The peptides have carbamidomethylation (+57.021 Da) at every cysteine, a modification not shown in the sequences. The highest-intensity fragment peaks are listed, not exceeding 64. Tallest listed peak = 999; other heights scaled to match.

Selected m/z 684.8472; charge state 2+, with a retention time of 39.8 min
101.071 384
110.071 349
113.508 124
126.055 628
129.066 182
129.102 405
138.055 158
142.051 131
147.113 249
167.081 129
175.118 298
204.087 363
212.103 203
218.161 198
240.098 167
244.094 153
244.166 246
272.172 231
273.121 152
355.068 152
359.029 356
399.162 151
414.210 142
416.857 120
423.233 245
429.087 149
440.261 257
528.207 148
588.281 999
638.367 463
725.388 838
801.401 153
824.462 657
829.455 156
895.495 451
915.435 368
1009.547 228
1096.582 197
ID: GSQSNAVSPTPAPR - 99%
Modified residues: none; Molecular formula: C56H93N19O21; Calculated monoisotopic mass: 1367.6793 Da; Precursor error: +0.4 ppm; Bonds covered: 9 of 13; Measured neutral mass: 1367.680 Da; Order not shown by the fragments: G1-Q3, P9-T10, P11-A12
Fragment assignments: 175.118 -> y1+, 272.172 -> y2+, 440.261 -> y4+, 638.367 -> y6+, 725.388 -> y7+, 824.462 -> y8+, 895.495 -> y9+, 1009.547 -> y10+, 1096.582 -> y11+, 273.121 -> b3+, 423.233 -> y4-NH3+, 528.207 -> b6-NH3+, 101.071 -> imm Q

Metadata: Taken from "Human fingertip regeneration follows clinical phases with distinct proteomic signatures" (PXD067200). Taxonomy: Homo sapiens. Conditions of this sample: material: wound fluid; clinical group: fingertip amputation wound; treatment: silicone finger cap. The protease used was trypsin. Which instrument? Q Exactive HF.